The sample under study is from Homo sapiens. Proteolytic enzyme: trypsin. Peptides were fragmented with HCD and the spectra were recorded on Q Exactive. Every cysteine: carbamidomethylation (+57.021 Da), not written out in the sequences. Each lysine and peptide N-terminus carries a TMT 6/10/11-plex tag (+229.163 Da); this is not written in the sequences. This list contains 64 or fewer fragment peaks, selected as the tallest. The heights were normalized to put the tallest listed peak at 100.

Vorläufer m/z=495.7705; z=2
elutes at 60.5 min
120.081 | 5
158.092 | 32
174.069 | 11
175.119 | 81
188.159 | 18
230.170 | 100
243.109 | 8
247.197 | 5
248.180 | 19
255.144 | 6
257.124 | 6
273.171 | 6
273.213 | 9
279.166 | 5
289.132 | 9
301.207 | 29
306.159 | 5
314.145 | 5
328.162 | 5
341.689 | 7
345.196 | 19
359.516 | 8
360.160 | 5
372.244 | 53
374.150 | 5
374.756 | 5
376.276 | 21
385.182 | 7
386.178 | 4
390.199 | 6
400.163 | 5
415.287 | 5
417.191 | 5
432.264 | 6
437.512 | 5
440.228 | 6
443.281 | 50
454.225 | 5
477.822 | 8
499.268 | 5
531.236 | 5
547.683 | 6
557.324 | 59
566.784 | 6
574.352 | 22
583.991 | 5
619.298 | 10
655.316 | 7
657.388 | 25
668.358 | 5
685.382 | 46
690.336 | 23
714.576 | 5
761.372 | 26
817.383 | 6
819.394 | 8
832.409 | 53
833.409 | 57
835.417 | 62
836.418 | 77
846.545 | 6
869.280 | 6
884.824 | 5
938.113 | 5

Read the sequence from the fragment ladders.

The neutral mass of the precursor (m/z 495.7705, 2+) is 989.526 Da.

y series, C-terminal residue first, counted from water plus a proton (19.018):
y1 175.119: +156.101 = R
y2 306.159: +131.040 = M
y? 619.298: +313.139 = residues left unassigned
y? 690.336: +71.038 = A
Step from the final y ion to the whole peptide (MH+): 300.20 = A with the terminal +229.16

b ladder as read from the N-terminus, with a proton (1.007) as the base:
b1 301.207: +300.200 = A with the terminal +229.16
b2 372.244: +71.037 = A
b3 443.281: +71.037 = A
b4 557.324: +114.043 = N
b5 685.382: +128.058 = Q
Gap from the last b ion to MH+ - H2O: 287.14 = tentatively M + R, or T + W, order unknown

Result: AAANQMR, 989.528 Da (calculated).

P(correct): 0.98
Assigned peaks: 230.170 (tag ion); 175.119 (y1+); 557.324 (b4+); 372.244 (b2+); 443.281 (b3+); 685.382 (b5+); 158.092 (y1-NH3+); 301.207 (b1+); 657.388 (a5+); 690.336 (y6+); 619.298 (y5+); 289.132 (y2-NH3+); 273.213 (a1+); 385.182 (internal-AANQ); 257.124 (internal-AAN); 374.150 (internal-NQM); 531.236 (y4-NH3+); 415.287 (a3+); 314.145 (internal-ANQ); 668.358 (b5-NH3+); 417.191 (y3-NH3+); 306.159 (y2+)